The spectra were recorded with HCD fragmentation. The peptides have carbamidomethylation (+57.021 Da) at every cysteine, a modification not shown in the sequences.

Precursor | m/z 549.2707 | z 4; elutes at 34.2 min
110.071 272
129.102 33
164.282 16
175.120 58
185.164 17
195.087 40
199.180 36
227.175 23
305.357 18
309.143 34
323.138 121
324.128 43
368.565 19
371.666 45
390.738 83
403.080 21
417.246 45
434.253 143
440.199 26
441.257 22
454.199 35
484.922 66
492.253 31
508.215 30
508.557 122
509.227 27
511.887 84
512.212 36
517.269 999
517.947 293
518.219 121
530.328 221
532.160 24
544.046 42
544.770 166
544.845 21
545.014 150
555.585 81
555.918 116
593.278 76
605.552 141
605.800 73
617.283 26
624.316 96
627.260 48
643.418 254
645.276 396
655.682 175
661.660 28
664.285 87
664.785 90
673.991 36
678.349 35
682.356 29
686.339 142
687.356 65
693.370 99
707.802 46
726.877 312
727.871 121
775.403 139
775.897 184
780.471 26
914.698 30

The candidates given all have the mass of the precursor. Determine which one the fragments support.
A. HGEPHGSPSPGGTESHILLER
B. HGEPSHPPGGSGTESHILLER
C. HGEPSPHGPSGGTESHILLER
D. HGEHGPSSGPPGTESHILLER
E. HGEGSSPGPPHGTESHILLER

B; HGEPSHPPGGSGTESHILLER.

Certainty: 99%
Fragment ions: {"517.269": "y15+++", "645.276": "b6", "726.877": "y14++", "110.071": "imm H", "643.418": "y5", "530.328": "y4", "544.770": "precursor-H2O++++", "545.014": "precursor-NH3++++", "434.253": "y7++", "686.339": "y20+++", "775.403": "y15++", "323.138": "b6++", "555.918": "b17+++ isotope", "624.316": "y18+++", "664.785": "b14++ isotope", "664.285": "b14++", "390.738": "y6++", "555.585": "b17+++", "593.278": "b18+++", "484.922": "y14+++", "175.120": "y1", "627.260": "b6-H2O", "707.802": "b15++", "417.246": "y3", "371.666": "b7++", "324.128": "b3", "195.087": "b2", "673.991": "b20+++", "199.180": "internal IL-CO", "678.349": "y13++", "508.215": "b5", "780.471": "y6", "617.283": "a6", "227.175": "internal IL"}